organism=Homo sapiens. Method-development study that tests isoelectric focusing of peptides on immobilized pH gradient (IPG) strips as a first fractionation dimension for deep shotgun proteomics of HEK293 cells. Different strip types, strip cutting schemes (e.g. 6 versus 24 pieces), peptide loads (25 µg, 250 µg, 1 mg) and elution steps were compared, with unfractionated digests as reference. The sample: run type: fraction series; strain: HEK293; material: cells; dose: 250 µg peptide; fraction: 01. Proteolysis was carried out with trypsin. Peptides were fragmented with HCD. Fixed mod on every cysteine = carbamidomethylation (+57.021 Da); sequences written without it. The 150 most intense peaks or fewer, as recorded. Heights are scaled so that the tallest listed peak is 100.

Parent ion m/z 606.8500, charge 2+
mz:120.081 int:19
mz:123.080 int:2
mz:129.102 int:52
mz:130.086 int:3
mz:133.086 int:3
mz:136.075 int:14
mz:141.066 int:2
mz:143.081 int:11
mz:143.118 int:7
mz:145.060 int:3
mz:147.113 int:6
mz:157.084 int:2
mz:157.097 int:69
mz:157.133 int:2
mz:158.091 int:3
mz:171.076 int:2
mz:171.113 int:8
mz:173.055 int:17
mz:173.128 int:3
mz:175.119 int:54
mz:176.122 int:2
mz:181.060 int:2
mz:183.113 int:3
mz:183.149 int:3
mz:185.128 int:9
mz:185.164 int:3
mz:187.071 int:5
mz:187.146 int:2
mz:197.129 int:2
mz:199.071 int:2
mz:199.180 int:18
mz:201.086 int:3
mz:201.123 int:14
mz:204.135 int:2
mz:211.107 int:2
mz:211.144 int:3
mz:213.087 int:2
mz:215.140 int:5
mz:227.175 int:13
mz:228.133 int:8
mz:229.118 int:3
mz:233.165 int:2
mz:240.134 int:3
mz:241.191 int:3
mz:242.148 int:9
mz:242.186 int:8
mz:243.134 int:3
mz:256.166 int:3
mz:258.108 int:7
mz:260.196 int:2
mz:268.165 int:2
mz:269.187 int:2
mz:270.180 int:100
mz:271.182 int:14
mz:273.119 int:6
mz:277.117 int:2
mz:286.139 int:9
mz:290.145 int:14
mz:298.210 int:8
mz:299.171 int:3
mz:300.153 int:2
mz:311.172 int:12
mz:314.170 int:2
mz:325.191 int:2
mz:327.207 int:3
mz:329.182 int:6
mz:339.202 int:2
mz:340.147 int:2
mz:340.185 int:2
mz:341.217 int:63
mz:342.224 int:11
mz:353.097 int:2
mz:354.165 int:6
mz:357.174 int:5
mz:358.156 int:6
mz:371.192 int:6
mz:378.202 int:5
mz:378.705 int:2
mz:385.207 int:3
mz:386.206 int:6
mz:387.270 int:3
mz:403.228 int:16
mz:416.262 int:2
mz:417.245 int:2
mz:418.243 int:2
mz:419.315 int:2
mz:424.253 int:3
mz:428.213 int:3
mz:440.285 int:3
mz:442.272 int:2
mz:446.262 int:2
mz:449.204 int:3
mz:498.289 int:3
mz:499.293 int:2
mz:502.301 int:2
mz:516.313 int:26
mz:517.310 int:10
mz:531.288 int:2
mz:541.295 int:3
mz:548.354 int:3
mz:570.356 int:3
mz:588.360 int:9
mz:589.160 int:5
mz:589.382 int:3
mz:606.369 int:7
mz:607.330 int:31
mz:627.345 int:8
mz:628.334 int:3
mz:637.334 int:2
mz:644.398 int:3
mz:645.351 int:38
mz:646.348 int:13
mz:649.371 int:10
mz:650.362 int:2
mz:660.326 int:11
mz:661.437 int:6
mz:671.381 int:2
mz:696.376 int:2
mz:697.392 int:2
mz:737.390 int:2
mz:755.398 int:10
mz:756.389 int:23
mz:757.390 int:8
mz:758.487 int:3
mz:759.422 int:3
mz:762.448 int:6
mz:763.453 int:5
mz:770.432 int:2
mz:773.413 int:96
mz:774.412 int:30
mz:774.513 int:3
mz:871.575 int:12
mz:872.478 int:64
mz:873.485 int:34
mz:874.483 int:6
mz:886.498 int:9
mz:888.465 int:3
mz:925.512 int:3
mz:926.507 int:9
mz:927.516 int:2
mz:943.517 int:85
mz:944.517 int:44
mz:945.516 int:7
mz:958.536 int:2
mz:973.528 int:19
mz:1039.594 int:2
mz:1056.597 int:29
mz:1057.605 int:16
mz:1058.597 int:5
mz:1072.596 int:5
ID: [Carbamyl]-LLAVQELLDR
Conf.: very strong, 99%
Formula: C53H93N15O17; Theoretical neutral mass: 1211.6874 Da; Precursor error: -1.6 ppm; Taxon: Homo sapiens; Observed mass: 1211.685 Da; Order not fixed by the main ion series: none
Matched peaks:
129.102,a1+
143.118,int(AV-CO)
157.097,b1+
157.133,int(LA-CO)
158.091,y1-NH3+
171.113,int(AV)
175.119,y1+
176.122,y1+ 13C
185.128,int(LA)
199.180,int(LL-CO)
201.123,int(LD-CO)
215.140,int(EL-CO)
227.175,int(LL)
228.133,int(VQ)
229.118,int(LD)
242.186,a2+
243.134,int(EL)
258.108,int(QE)
270.180,b2+
271.182,b2+ 13C
273.119,y2-NH3+
290.145,y2+
299.171,int(AVQ)
341.217,b3+
342.224,b3+ 13C
357.174,int(VQE)
371.192,int(QEL)
378.202,y6-H2O++
378.705,y6-H2O++ 13C
386.206,y3-NH3+
403.228,y3+
428.213,int(AVQE)
440.285,b4+
516.313,y4+
627.345,y5-H2O+
628.334,y5-NH3+
645.351,y5+
697.392,b6+
755.398,y6-H2O+
756.389,y6-NH3+
757.390,y6-NH3+ 13C
773.413,y6+
774.412,y6+ 13C
872.478,y7+
873.485,y7+ 13C
874.483,y7+ 13C2
925.512,y8-H2O+
943.517,y8+
944.517,y8+ 13C
945.516,y8+ 13C2
1056.597,y9+
1057.605,y9+ 13C